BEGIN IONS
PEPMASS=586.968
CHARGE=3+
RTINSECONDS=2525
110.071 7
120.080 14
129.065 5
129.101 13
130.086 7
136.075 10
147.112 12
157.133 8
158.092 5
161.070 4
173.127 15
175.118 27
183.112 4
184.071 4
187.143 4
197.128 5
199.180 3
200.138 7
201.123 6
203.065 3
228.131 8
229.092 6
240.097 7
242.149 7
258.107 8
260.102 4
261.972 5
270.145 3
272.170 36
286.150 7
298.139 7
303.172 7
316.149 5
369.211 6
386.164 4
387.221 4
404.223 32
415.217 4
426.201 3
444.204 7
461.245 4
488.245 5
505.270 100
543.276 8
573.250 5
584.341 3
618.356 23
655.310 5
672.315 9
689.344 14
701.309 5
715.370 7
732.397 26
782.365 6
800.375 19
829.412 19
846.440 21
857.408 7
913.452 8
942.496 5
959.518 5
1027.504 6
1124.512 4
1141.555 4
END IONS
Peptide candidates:
1. VN[+0.9840]SLQEQINNLTTQR | 95%
Mods: deamidation on N2
Elemental formula: C72H123N23O28
Calculated mass: 1757.8908 Da
Share of listed intensity explained: 70%
Cleavages seen: 11 of 14
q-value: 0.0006
Order not shown by the fragments: V1-L4
Explained peaks:
y(1)-NH3: 158.092
internal-SL-CO: 173.127
y(1): 175.118
internal-SL-H2O: 183.112
internal-IN-CO: 200.138
internal-SL: 201.123
internal-N[+0.9840]S: 203.065
internal-IN: 228.131
internal-NN: 229.092
internal-QE-H2O: 240.097
internal-LQ: 242.149
internal-QE: 258.107
y(2)-NH3: 286.150
internal-N[+0.9840]SL-H2O: 298.139
y(2): 303.172
internal-N[+0.9840]SL: 316.149
internal-QEQ: 386.164
a(4): 387.221
y(3): 404.223
b(4): 415.217
internal-N[+0.9840]SLQ: 444.204
y(4)-NH3: 488.245
y(4): 505.270
b(5): 543.276
y(5): 618.356
b(6): 672.315
y(6)-NH3: 715.370
y(6): 732.397
b(7)-H2O: 782.365
b(7): 800.375
y(7)-NH3: 829.412
y(7): 846.440
b(8): 913.452
y(8)-NH3: 942.496
y(8): 959.518
b(9): 1027.504
b(10)-NH3: 1124.512
b(10): 1141.555

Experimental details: Peptides were generated by digestion with trypsin. Measured on Orbitrap Exploris 480 (HCD).